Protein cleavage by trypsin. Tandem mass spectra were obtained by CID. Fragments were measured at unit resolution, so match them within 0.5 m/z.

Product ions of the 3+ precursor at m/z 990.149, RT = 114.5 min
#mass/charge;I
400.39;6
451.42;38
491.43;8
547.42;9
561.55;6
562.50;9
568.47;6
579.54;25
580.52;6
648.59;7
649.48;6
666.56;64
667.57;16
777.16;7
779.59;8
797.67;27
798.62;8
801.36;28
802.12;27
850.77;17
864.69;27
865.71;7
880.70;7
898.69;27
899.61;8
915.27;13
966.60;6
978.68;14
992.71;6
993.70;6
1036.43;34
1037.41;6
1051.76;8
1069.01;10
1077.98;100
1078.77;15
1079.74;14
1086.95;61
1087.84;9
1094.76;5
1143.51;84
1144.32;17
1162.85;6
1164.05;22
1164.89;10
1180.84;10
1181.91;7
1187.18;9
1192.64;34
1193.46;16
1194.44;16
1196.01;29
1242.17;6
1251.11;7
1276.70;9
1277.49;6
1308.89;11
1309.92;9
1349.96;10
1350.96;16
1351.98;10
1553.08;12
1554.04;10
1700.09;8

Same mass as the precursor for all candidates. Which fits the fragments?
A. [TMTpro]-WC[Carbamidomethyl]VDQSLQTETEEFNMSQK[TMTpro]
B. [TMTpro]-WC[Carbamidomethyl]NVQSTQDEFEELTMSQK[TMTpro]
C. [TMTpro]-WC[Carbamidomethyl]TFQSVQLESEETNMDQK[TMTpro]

Option B. Tally of matched b and y ions: 9 for A, 13 for B and 5 for C.

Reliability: 99%
Ions assigned:
y(1) 451.42
y(2) 579.54
y(3) 666.56
y(4) 797.67
y(5) 898.69
b(1) 491.43
b(4) 864.69
b(5) 992.71
b(7) 1180.84
b(8) 1308.89
b(10)++ 777.16
b(11) 1700.09
b(11)++ 850.77
b(12)++ 915.27
b(14)++ 1036.43
b(15)++ 1086.95
b(17)++ 1196.01
y(2)-H2O 561.55
y(2)-NH3 562.50
y(3)-H2O 648.59
y(4)-H2O 779.59
y(5)-H2O 880.70
y(6)-H2O 993.70
b(7)-H2O 1162.85
b(15)-H2O++ 1077.98
b(16)-H2O++ 1143.51
a(6) 1051.76
y(2) 13C 580.52
y(3) 13C 667.57
y(4) 13C 798.62
b(4) 13C 865.71
y(5) 13C 899.61
b(7) 13C 1181.91
b(8) 13C 1309.92